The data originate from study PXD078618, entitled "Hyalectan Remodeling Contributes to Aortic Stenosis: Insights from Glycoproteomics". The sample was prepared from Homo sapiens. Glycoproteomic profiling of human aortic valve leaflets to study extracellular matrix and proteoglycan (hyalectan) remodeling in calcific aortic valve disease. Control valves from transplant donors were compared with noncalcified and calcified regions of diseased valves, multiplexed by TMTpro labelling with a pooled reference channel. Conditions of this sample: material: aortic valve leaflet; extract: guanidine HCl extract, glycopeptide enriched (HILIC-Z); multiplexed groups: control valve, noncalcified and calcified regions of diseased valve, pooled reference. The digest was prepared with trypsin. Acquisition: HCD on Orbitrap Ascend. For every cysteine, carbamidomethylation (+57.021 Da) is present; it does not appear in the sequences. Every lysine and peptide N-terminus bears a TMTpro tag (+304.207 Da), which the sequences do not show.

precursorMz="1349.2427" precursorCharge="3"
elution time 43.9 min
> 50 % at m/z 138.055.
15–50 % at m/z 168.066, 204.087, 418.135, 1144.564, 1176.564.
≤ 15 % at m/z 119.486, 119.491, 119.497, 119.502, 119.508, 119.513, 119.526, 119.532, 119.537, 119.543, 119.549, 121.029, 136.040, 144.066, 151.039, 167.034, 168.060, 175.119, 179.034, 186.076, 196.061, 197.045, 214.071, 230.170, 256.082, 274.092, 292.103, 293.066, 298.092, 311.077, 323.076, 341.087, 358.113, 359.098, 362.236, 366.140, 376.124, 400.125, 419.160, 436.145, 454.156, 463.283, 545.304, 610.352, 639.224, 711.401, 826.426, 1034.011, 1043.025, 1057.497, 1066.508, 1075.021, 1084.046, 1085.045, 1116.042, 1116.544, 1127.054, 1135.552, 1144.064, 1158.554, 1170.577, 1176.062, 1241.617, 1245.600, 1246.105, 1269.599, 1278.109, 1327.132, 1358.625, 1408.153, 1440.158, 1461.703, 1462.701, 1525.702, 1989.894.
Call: GTFTDCALANM[Oxidation]TEQIR with an N-glycan of about 1898 Da, composition not settled
How sure: 90%
Peak labels: 175.119 = y1 | 545.304 = y4 | 362.236 = b1 | 463.283 = b2 | 610.352 = b3 | 711.401 = b4 | 826.426 = b5 | 1057.497 = b7 | 1170.577 = b8 | 1241.617 = b9 | 138.055 = HexNAc fragment oxonium | 144.066 = HexNAc fragment oxonium | 168.066 = HexNAc-2H2O oxonium | 186.076 = HexNAc-H2O oxonium | 204.087 = HexNAc oxonium | 274.092 = NeuAc-H2O oxonium | 292.103 = NeuAc oxonium | 366.140 = HexHexNAc oxonium | 1176.062 = Y1++ | 1358.625 = Y3++ | 1176.564 = Y1++ isotope